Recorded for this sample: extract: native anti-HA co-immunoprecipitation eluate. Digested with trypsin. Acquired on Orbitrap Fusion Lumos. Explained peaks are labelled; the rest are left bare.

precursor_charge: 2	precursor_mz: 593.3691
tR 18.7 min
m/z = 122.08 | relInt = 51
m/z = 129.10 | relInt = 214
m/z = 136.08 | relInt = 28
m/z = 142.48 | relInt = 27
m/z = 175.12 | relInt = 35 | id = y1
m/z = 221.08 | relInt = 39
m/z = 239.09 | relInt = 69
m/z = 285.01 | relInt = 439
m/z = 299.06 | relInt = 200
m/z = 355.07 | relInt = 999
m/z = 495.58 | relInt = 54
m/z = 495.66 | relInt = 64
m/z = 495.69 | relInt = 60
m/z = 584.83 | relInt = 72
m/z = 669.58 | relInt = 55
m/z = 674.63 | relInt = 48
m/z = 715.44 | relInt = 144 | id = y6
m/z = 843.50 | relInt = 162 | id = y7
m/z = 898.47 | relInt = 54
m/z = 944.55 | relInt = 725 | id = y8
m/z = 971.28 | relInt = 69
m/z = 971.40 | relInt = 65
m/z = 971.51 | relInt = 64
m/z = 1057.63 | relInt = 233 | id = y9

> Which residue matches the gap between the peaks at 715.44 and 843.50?
The spacing of 128.06 matches glutamine (Q), whose residue mass is 128.06.

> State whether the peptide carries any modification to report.
No, none to report.

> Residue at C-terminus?
Arginine (R)

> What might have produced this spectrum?
KITQTQVLVR
Reliability: 99%

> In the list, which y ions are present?
y1, y6, y7, y8 and y9.